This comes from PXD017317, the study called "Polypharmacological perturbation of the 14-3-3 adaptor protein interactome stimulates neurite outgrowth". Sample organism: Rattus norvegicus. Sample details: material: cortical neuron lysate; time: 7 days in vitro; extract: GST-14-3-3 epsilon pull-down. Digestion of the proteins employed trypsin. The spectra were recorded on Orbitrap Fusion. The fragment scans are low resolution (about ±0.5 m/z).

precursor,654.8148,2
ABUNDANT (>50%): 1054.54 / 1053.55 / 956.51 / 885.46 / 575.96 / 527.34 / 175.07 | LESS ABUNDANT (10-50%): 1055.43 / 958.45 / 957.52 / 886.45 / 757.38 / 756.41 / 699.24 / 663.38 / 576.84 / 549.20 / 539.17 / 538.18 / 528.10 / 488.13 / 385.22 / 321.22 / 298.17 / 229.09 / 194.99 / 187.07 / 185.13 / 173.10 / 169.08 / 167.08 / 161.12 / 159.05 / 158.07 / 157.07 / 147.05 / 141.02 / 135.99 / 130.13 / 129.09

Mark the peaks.
175.07,y1 +R
538.18,y4 +SIY
756.41,y6 +SM
885.46,y7 +E
956.51,y8 +A
1053.55,y9 +P
527.34,y9(2+)
575.96,y10(2+) +P
159.05,b2 +AS
157.07,y1-18
321.22,y2-17
141.02,b2-18
135.99,imm Y
757.38,y6 isotope
886.45,y7 isotope
957.52,y8 isotope
1054.54,y9 isotope

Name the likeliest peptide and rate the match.
ASPPAESMSIYR
P(correct): 0.99
Competing matches: n/a

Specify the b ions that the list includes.
b2.

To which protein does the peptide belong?
Protein TANC2 (Tanc2, F1LTE0), residues 1546 to 1557.